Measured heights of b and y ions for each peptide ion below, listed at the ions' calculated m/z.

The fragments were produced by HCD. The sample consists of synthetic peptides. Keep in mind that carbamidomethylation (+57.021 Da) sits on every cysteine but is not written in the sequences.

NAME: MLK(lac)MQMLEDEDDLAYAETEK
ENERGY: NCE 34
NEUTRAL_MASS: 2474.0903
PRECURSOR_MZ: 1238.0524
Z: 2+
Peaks
(147.113 | 13) [y1]
(245.132 | 9) [b2]
(276.155 | 9) [y2]
(377.203 | 18) [y3]
(445.248 | 100) [b3]
(506.246 | 16) [y4]
(577.283 | 31) [y5]
(704.347 | 9) [b5]
(740.346 | 30) [y6]
(811.383 | 19) [y7]
(924.467 | 9) [y8]
(1398.591 | 9) [y12]
(1527.633 | 9) [y13]

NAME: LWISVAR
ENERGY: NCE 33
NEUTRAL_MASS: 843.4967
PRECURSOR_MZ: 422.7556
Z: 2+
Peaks
(175.119 | 23) [y1]
(246.156 | 3) [y2]
(273.174 | 5) [y5++]
(300.171 | 18) [b2]
(345.224 | 3) [y3]
(432.257 | 43) [y4]
(545.341 | 100) [y5]
(731.420 | 20) [y6]

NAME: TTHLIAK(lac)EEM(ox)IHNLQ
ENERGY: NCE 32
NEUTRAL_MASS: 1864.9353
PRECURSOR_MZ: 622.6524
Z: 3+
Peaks
(147.076 | 100) [y1]
(203.103 | 10) [b2]
(260.160 | 10) [y2]
(340.162 | 45) [b3]
(374.203 | 4) [y3]
(419.245 | 15) [b7++]
(453.246 | 90) [b4]
(483.766 | 5) [b8++]
(511.262 | 29) [y4]
(515.237 | 5) [y8++]
(566.330 | 54) [b5]
(621.805 | 4) [b10++]
(624.346 | 9) [y5]
(637.367 | 67) [b6]
(678.347 | 11) [b11++]
(771.382 | 10) [y6]
(803.898 | 15) [b13++]
(837.483 | 35) [b7]
(860.440 | 21) [b14++]
(900.424 | 16) [y7]
(966.525 | 3) [b8]
(1029.467 | 8) [y8]
(1242.604 | 2) [b10]
(1355.688 | 2) [b11]

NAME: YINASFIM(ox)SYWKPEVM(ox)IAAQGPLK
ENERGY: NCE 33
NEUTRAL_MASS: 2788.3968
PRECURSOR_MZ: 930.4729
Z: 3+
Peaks
(147.113 | 20) [y1]
(260.197 | 3) [y2]
(277.155 | 54) [b2]
(357.250 | 23) [y3]
(391.198 | 46) [b3]
(414.271 | 53) [y4]
(462.235 | 14) [b4]
(522.299 | 3) [y10++]
(542.330 | 19) [y5]
(549.267 | 3) [b5]
(613.367 | 28) [y6]
(635.347 | 12) [y12++]
(684.404 | 32) [y7]
(699.395 | 14) [y13++]
(792.434 | 6) [y14++]
(797.488 | 22) [y8]
(917.482 | 7) [y16++]
(944.523 | 12) [y9]
(991.000 | 11) [y17++]
(1043.592 | 10) [y10]
(1047.542 | 6) [y18++]
(1053.507 | 3) [b17++]
(1121.076 | 3) [y19++]
(1164.592 | 8) [y20++]
(1172.634 | 5) [y11]
(1257.132 | 7) [y22++]
(1269.687 | 100) [y12]
(1397.782 | 22) [y13]
(1583.861 | 12) [y14]
(1833.957 | 4) [y16]

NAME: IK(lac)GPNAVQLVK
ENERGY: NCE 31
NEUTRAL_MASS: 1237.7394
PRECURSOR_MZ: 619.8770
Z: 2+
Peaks
(147.113 | 43) [y1]
(246.181 | 25) [y2]
(314.207 | 41) [b2]
(329.218 | 1) [y6++]
(359.265 | 9) [y3]
(371.229 | 10) [b3]
(434.766 | 1) [y8++]
(463.277 | 1) [y9++]
(487.324 | 21) [y4]
(497.290 | 1) [b9++]
(563.335 | 28) [y10++]
(582.325 | 2) [b5]
(586.392 | 9) [y5]
(657.429 | 7) [y6]
(752.430 | 4) [b7]
(771.472 | 1) [y7]
(868.525 | 16) [y8]
(880.489 | 6) [b8]
(925.547 | 100) [y9]
(993.573 | 1) [b9]
(1125.663 | 5) [y10]

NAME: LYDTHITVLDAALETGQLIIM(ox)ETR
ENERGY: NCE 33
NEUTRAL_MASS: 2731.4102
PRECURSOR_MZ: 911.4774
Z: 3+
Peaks
(175.119 | 65) [y1]
(276.167 | 56) [y2]
(277.155 | 10) [b2]
(392.182 | 7) [b3]
(405.209 | 29) [y3]
(472.248 | 5) [b8++]
(552.245 | 60) [y4]
(586.303 | 62) [b10++]
(621.822 | 30) [b11++]
(630.288 | 33) [b5]
(657.340 | 20) [b12++]
(665.329 | 89) [y5]
(743.372 | 51) [b6]
(778.404 | 90) [b14++]
(778.413 | 90) [y6]
(781.416 | 6) [y14++]
(844.420 | 38) [b7]
(891.497 | 55) [y7]
(895.472 | 25) [y16++]
(943.488 | 69) [b8]
(1019.555 | 20) [y8]
(1034.552 | 13) [b19++]
(1056.572 | 30) [b9]
(1076.577 | 64) [y9]
(1171.599 | 78) [b10]
(1177.625 | 54) [y10]
(1242.636 | 97) [b11]
(1306.667 | 38) [y11]
(1313.674 | 100) [b12]
(1419.751 | 11) [y12]
(1426.758 | 20) [b13]
(1555.800 | 10) [b14]

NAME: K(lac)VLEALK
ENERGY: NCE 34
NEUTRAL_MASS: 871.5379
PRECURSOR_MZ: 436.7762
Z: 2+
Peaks
(147.113 | 100) [y1]
(260.197 | 31) [y2]
(300.192 | 100) [b2]
(331.234 | 36) [y3]
(413.276 | 40) [b3]
(460.277 | 16) [y4]
(542.318 | 10) [b4]
(573.361 | 43) [y5]
(672.429 | 16) [y6]

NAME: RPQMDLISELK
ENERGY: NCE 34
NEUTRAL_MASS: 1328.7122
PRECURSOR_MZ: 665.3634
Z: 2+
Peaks
(147.113 | 44) [y1]
(254.161 | 3) [b2]
(260.197 | 42) [y2]
(314.647 | 2) [b5++]
(371.189 | 5) [b6++]
(389.239 | 3) [y3]
(427.731 | 3) [b7++]
(471.247 | 8) [b8++]
(476.271 | 15) [y4]
(513.260 | 3) [b4]
(628.287 | 29) [b5]
(702.440 | 4) [y6]
(741.371 | 42) [b6]
(854.455 | 26) [b7]
(941.487 | 15) [b8]
(1070.530 | 100) [b9]
(1173.618 | 5) [y10]
(1183.614 | 24) [b10]

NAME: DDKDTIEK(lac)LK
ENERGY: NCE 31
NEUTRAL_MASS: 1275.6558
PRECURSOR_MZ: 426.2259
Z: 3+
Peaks
(130.602 | 1) [y2++]
(147.113 | 23) [y1]
(230.660 | 1) [y3++]
(231.061 | 5) [b2]
(260.197 | 30) [y2]
(295.181 | 1) [y4++]
(344.661 | 1) [b6++]
(351.723 | 1) [y5++]
(359.156 | 6) [b3]
(402.247 | 1) [y6++]
(460.313 | 36) [y3]
(474.183 | 15) [b4]
(523.808 | 4) [y8++]
(565.782 | 1) [b9++]
(575.231 | 67) [b5]
(581.322 | 1) [y9++]
(589.356 | 100) [y4]
(688.315 | 7) [b6]
(702.440 | 4) [y5]
(803.487 | 1) [y6]
(817.357 | 1) [b7]
(918.514 | 2) [y7]
(1017.474 | 1) [b8]

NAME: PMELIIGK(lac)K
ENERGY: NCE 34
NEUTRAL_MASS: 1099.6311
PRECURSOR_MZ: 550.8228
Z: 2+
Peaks
(147.113 | 50) [y1]
(229.101 | 65) [b2]
(347.229 | 30) [y2]
(358.143 | 72) [b3]
(404.250 | 100) [y3]
(471.227 | 50) [b4]
(517.334 | 91) [y4]
(584.311 | 17) [b5]
(630.419 | 55) [y5]
(743.503 | 43) [y6]
(872.545 | 87) [y7]
(1003.586 | 69) [y8]